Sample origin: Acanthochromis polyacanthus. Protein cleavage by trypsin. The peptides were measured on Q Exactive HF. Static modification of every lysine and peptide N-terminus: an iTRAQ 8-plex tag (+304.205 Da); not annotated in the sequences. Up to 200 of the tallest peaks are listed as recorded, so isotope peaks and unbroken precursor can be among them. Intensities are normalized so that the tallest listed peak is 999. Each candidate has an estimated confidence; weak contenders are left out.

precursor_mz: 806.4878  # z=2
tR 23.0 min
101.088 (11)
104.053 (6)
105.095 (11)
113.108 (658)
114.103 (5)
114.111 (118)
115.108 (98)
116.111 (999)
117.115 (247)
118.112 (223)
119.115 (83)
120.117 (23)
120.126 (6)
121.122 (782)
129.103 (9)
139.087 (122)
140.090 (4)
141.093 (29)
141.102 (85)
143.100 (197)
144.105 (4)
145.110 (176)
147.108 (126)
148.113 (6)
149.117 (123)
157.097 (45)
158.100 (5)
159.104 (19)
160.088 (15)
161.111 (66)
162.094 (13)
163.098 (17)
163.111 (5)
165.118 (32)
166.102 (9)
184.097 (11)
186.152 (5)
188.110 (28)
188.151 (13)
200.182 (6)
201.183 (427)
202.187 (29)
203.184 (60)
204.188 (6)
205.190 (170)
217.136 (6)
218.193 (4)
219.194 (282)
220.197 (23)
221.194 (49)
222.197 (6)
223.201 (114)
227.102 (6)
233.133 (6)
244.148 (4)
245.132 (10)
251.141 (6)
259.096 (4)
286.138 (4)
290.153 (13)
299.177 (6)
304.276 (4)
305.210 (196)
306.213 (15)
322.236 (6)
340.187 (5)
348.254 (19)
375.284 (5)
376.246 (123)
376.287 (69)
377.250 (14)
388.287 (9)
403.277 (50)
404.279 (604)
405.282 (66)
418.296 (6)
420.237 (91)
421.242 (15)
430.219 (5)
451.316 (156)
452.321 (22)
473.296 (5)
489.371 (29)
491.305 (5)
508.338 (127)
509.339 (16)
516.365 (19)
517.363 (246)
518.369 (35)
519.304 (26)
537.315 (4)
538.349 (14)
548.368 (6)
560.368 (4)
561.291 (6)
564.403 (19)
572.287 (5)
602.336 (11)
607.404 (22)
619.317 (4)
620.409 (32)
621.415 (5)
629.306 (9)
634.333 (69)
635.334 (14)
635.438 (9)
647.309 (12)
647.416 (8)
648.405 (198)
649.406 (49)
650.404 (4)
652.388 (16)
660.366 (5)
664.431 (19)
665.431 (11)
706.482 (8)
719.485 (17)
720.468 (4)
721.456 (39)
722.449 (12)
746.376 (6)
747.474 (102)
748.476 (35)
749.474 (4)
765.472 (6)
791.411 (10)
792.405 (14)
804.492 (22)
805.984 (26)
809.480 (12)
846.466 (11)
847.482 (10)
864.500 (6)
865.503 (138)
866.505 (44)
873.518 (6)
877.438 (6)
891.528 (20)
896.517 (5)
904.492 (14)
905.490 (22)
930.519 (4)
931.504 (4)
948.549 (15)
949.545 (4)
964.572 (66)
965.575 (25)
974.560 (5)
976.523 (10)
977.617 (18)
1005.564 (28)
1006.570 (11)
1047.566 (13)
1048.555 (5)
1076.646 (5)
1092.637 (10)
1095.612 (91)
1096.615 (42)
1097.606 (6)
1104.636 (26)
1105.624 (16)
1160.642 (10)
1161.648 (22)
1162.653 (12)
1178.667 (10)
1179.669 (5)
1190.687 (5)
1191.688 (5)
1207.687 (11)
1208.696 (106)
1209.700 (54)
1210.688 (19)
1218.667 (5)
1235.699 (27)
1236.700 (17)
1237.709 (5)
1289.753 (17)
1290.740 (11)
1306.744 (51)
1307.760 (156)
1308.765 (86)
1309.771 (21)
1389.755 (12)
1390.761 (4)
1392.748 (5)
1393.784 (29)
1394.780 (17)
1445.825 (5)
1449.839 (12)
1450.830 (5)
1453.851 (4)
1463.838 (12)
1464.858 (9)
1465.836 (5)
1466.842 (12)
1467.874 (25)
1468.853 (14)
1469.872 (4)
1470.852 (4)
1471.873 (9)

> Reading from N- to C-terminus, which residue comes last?
Lysine, symbol K.

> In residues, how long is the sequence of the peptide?
Number of residues: 11.

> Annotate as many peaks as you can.
imm M at 104.053 | reporter at 113.108 | reporter at 114.103 | reporter at 114.111 | reporter at 115.108 | reporter at 116.111 | reporter at 117.115 | reporter at 118.112 | reporter at 119.115 | reporter at 120.117 | reporter at 121.122 | intact tag at 305.210 | intact tag M+1 at 306.213 | a1 at 376.287 | b1 at 404.279 | b1 M+1 at 405.282 | y1 at 451.316 | y1 M+1 at 452.321 | a2 at 489.371 | y2-NH3 at 491.305 | y2 at 508.338 | y2 M+1 at 509.339 | b2 at 517.363 | b2 M+1 at 518.369 | y3 at 607.404 | a3 at 620.409 | a3 M+1 at 621.415 | b3 at 648.405 | b3 M+1 at 649.406 | b3 M+2 at 650.404 | y4 at 664.431 | y4 M+1 at 665.431 | y5 at 721.456 | b4 at 747.474 | b4 M+1 at 748.476 | b4 M+2 at 749.474 | b5 at 804.492 | y7-H2O at 847.482 | y7 at 865.503 | y7 M+1 at 866.505 | b6-H2O at 873.518 | b6 at 891.528 | b7 at 948.549 | b7 M+1 at 949.545 | y8 at 964.572 | y8 M+1 at 965.575 | b8 at 1005.564 | b8 M+1 at 1006.570 | a9 at 1076.646 | y9 at 1095.612 | y9 M+1 at 1096.615 | b9 at 1104.636 | b10 at 1161.648 | b10 M+1 at 1162.653 | y10-H2O at 1190.687 | y10-H2O M+1 at 1191.688 | y10 at 1208.696 | y10 M+1 at 1209.700

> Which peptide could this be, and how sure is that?
#1 VIMVGSGGVGK	0.99
Apparently also in the isolation window: APEIMLNSK/2 at m/z 805.97, with y2 at 538.349 | y3 at 652.388 | y4 at 765.472 | b5 at 846.466 | y5 at 896.517 | y8 at 1235.699